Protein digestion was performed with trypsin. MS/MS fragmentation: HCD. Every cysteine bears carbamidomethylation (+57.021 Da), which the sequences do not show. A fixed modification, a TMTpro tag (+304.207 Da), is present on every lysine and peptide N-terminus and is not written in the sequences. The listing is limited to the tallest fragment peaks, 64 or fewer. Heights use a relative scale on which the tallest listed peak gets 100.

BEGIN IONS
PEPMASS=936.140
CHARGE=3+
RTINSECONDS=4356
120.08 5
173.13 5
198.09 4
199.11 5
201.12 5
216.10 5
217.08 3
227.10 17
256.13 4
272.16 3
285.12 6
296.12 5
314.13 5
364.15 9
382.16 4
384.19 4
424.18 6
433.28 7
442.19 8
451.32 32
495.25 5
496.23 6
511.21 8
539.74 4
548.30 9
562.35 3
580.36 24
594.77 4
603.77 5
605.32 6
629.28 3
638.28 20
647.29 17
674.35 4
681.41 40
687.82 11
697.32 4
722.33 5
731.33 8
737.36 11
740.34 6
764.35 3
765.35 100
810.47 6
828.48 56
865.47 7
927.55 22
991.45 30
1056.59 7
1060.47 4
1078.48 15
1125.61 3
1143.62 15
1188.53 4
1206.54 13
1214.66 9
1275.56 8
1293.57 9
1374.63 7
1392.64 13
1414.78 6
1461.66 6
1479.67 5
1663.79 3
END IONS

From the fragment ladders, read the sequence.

The precursor has m/z 936.140 and charge 3+, which gives a neutral mass of 2805.398 Da.

y series, C-terminal residue first, counted from water plus a proton (19.018):
y1 451.32: +432.30 = K(+304.21)
y2 580.36: +129.04 = E
y3 681.41: +101.05 = T
y4 828.48: +147.07 = F
y5 927.55: +99.07 = V
y6 1056.59: +129.04 = E
y7 1143.62: +87.03 = S
y8 1214.66: +71.04 = A
y10 1414.78: +200.12 = maybe L/I + S, or T + V; order not shown
Mass difference, last y ion to MH+: 1391.63 = residues left unassigned

In the b series, reading runs from the N-terminus and begins at a proton (1.007):
b1 433.28: +432.27 = Q with the terminal +304.21
b2 548.30: +115.02 = D
b3 605.32: +57.02 = G
b4 765.35: +160.03 = C(+57.02)
b6 991.45: +226.10 = maybe E + P; order not shown
b7 1078.48: +87.03 = S
b8 1206.54: +128.06 = Q
b9 1293.57: +87.03 = S
b10 1392.64: +99.07 = V
b11 1479.67: +87.03 = S
b13 1663.79: +184.12 = maybe A + L/I; order not shown

The complement of y 1214.66 lies 113.08 from b 1479.67: L/I

So far the sequence reads QDGC<gap 226.10>SQSVSLASEVFTEK, with masses in place of the unread parts. L stands for leucine or isoleucine, which have the same mass.

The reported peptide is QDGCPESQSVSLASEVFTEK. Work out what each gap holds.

The gap of 226.10 is PE, calculated 226.095.
Whole peptide: calculated 2805.399 Da, measured 2805.398.

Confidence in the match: very high
Peak annotations: immonium F 120.08 | internal SL-CO 173.13 | internal SQ-H2O 198.09 | internal PE-CO 199.11 | internal SL 201.12 | internal SQ 216.10 | internal ES 217.08 | internal PE 227.10 | internal SLA 272.16 | internal PES-H2O 296.12 | internal PES 314.13 | b1 433.28 | internal PESQ 442.19 | y1 451.32 | b2 548.30 | y2-H2O 562.35 | y2 580.36 | b3 605.32 | y3 681.41 | a4 737.36 | b4 765.35 | y4-H2O 810.47 | y4 828.48 | y5 927.55 | b6 991.45 | y6 1056.59 | b7-H2O 1060.47 | b7 1078.48 | y7-H2O 1125.61 | y7 1143.62 | b8-H2O 1188.53 | b8 1206.54 | y8 1214.66 | b9-H2O 1275.56 | b9 1293.57 | b10-H2O 1374.63 | b10 1392.64 | y10 1414.78 | b11-H2O 1461.66 | b11 1479.67 | b13 1663.79